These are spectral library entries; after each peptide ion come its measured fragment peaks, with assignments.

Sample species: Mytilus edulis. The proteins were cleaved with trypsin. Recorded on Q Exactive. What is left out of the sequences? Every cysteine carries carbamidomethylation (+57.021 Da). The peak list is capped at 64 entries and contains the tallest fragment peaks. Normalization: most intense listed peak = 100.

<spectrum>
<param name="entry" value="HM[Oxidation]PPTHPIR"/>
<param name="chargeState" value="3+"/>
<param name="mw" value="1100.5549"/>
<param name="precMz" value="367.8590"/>
<mz_array>82.0530 83.0607 84.0811 86.0969 93.0450 101.0600 110.0715 126.0551 129.1022 138.0659 143.1181 147.1126 153.1020 158.0921 171.1130 175.1189 181.0967 183.1495 185.1646 193.1086 193.1293 195.1113 204.0771 211.1437 221.1033 235.6295 261.6609 267.6275 271.1766 278.1492 285.1015 288.2030 296.1606 304.1570 313.1618 318.1553 336.1634 345.1620 346.5262 360.7110 382.1515 385.2556 405.2242 409.2372 433.2211 450.7549 459.2221 498.2461 516.2553 522.3128 523.2166 558.2888 562.2448 580.2520 622.2790 623.3599 720.4149</mz_array>
<intensity_array>3 4 4 8 3 1 100 1 3 3 1 3 1 1 1 18 3 5 3 11 6 1 10 2 11 1 7 1 3 5 19 5 7 1 1 3 1 1 5 7 2 54 2 15 1 3 3 4 4 9 3 1 3 3 1 5 16</intensity_array>
<assignment>"" "" "" "L/I immonium" "" "" "H immonium" "" "" "" "" "" "" "y1-NH3+" "" "y1+" "" "internal PI-CO" "" "" "y3++" "internal PP" "" "internal PI" "b2-CH4SO+" "" "y4++" "" "y2-NH3+" "internal PPT-H2O" "b2+" "y2+" "internal PPT" "" "" "b3-CH4SO+" "" "" "parent-CH4SO+++" "y6++" "b3+" "y3+" "" "y7++" "internal PPTH" "" "" "" "b5-CH4SO+" "y4+" "" "" "b5-H2O+" "b5+" "" "y5+" "y6+"</assignment>
</spectrum>
Match probability: 0.99

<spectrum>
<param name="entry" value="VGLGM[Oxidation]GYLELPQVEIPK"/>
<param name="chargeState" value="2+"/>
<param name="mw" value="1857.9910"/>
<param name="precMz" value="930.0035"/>
<mz_array>129.1013 130.0856 136.0745 147.1128 175.1185 185.0932 186.0863 200.1389 201.1226 205.0626 212.6914 218.1475 226.1180 226.1532 228.1330 243.1316 244.1485 244.1645 314.5105 323.1338 325.1850 328.6412 357.2465 375.1661 397.1539 410.2387 438.7087 454.2287 486.2917 493.2072 513.2538 567.3104 630.0887 676.3015 691.3401 696.3625 760.9430 809.4328 810.4650 812.4615 877.4412 923.5488 924.5651 1050.5231 1052.6003 1121.0465 1165.6729 1385.7566 1386.7382</mz_array>
<intensity_array>40 15 35 32 11 7 10 11 20 7 7 12 64 11 14 10 6 100 9 12 22 9 15 15 12 15 9 85 11 10 12 82 10 12 12 10 21 13 86 13 17 19 16 36 40 13 37 37 15</intensity_array>
<assignment>"a2+" "y1-NH3+" "Y immonium" "y1+" "" "" "" "internal QV-CO" "" "internal GM[Oxidation]" "" "" "internal PQ" "y2-H2O+" "internal QV" "internal LE" "" "y2+" "" "" "internal PQV" "" "y3+" "internal GLGM[Oxidation]" "" "b5-CH4SO+" "" "internal PQVE" "y4+" "" "" "internal PQVEI" "" "b7-H2O+" "" "" "" "" "y7+" "" "" "y8+" "" "" "" "" "y10+" "y12+" ""</assignment>
</spectrum>
Match probability: 0.99

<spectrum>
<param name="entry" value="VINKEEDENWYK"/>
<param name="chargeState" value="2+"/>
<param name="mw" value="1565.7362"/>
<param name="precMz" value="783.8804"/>
<mz_array>110.0708 120.0801 129.1014 130.0642 130.0850 136.0748 147.1120 159.0910 175.1180 185.1277 185.1642 198.1226 209.0918 213.1588 226.1169 243.1434 244.0938 250.1167 278.1122 292.1281 299.1702 310.1745 374.0254 389.1473 410.0296 460.1815 496.2475 496.7167 542.2902 584.3380 606.2912 609.2750 610.2972 620.7700 625.3370 625.7675 664.2297 677.8021 683.3000 685.4061 686.3942 692.3362 693.3257 714.4848 717.3198 719.3599 727.3104 739.3367 740.3289 854.3618 855.3717 905.4338 912.4751 976.4720 977.4916 983.4032 1071.4843 1088.5116 1094.4344 1112.4485 1121.4813 1240.5756 1354.5978 1355.5618</mz_array>
<intensity_array>6 3 26 3 6 28 15 31 8 9 35 4 8 9 10 26 4 8 5 4 21 24 4 5 4 4 5 6 23 6 27 5 7 7 7 5 5 8 9 28 5 13 5 5 7 100 15 13 5 7 19 14 7 7 5 31 7 5 8 45 7 5 15 17</intensity_array>
<assignment>"" "" "y1-H2O+" "" "y1-NH3+" "Y immonium" "y1+" "W immonium" "" "" "a2+" "" "" "b2+" "" "" "" "" "" "" "" "y2+" "" "" "" "" "y3+" "" "" "b5+" "" "" "y4+" "y9++" "" "" "" "y10++" "" "" "" "" "" "" "" "" "" "y5+" "" "y6+" "" "" "" "" "" "y7+" "b9+" "" "y8-H2O+" "y8+" "" "" "y10+" ""</assignment>
</spectrum>
Match probability: 0.90

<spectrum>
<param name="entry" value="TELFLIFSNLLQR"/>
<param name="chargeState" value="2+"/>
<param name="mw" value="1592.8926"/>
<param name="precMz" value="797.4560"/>
<mz_array>110.0709 119.9649 120.0804 123.0801 125.4895 129.1020 130.0853 136.0750 136.5359 144.2861 147.1122 159.0911 168.7921 175.1189 186.1243 197.1274 203.1015 215.1381 230.0756 231.0969 233.1628 242.1126 261.1589 265.7595 286.1501 293.1896 294.1507 294.1823 303.1739 326.1676 344.1799 374.2417 462.2322 472.2336 482.6174 491.2460 494.2452 682.3367 725.8301 730.4167 733.1909 877.4863 990.5707 1103.6560 1144.3990 1195.5497 1250.7323</mz_array>
<intensity_array>9 4 53 5 4 7 5 12 4 5 8 7 5 9 5 7 10 6 6 67 7 5 34 5 8 8 6 6 7 8 46 7 7 7 6 9 6 10 7 48 8 100 61 54 8 8 32</intensity_array>
<assignment>"" "" "F immonium" "" "" "" "" "" "" "" "" "" "" "y1+" "" "" "a2+" "" "" "b2+" "internal LF-CO" "" "internal LF" "" "y2-NH3+" "" "" "" "y2+" "b3-H2O+" "b3+" "internal LFL" "internal IFSN" "" "" "b4+" "" "" "" "y6+" "" "y7+" "y8+" "y9+" "" "" "y10+"</assignment>
</spectrum>
Match probability: 0.99

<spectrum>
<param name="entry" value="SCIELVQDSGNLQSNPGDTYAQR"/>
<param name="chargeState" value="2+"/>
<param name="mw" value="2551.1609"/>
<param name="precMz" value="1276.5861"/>
<mz_array>175.1183 204.0862 248.0691 270.1432 275.1038 287.8880 298.7627 327.8377 361.1501 374.2132 417.6585 490.1939 512.2687 537.2734 603.2774 604.2690 638.3252 703.3389 810.3749 895.9719 907.4238 1021.4579 1108.4965 1236.5697 1463.6632 1520.7126 1608.7360 1722.7579 1723.7556 1724.7358 1833.8351 1834.8082 1850.7996 1851.8270 1852.7946 1949.8755 1995.5244 2063.8928</mz_array>
<intensity_array>8 7 13 8 6 5 5 8 11 11 7 27 9 9 11 8 64 10 9 8 100 15 28 13 12 14 29 13 33 11 23 15 23 40 11 32 11 11</intensity_array>
<assignment>"y1+" "" "b2+" "" "" "" "" "" "b3+" "y3+" "" "b4+" "" "y4+" "b5+" "" "y5+" "" "y7+" "" "y8+" "y9+" "y10+" "y11+" "y13+" "y14+" "" "y16+" "" "" "" "" "y17+" "" "" "y18+" "" ""</assignment>
</spectrum>
Match probability: 0.99